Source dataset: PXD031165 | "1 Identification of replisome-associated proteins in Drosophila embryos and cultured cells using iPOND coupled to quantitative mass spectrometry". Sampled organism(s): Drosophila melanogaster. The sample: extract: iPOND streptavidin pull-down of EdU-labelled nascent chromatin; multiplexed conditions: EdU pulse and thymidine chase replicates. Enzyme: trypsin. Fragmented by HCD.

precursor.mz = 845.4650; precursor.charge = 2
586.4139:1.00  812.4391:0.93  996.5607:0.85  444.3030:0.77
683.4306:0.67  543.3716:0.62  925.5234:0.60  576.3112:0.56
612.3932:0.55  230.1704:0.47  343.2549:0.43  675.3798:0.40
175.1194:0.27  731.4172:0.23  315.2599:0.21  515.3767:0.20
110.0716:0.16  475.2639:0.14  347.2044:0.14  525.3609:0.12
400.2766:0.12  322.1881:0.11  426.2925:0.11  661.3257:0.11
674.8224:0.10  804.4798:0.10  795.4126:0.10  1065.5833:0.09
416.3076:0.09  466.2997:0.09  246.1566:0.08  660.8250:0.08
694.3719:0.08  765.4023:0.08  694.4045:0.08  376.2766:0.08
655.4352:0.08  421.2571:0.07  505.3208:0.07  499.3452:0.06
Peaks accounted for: 175.12 y1; 246.16 y2; 347.20 y3; 475.26 y4; 576.31 y5; 675.38 y6; 812.44 y7; 925.52 y8; 996.56 y9; 343.25 b1; 444.30 b2; 543.37 b3; 694.37 b4; 765.40 b5; 795.41 y7-NH3; 426.29 b2-H2O; 525.36 b3-H2O; 315.26 a1; 416.31 a2; 515.38 a3; 322.19 internal ALH; 421.26 internal ALHV; 110.07 H immonium; 230.17 intact tag
Best candidate: (+229.16)-LTVC(+47.98)ALHVTQTAR [probable]
Share of listed intensity explained: 68% | Bonds covered: 12 of 12 | Protein match: Large ribosomal subunit protein eL18 (RpL18, Q9VS34) | Measured neutral mass: 1688.915 Da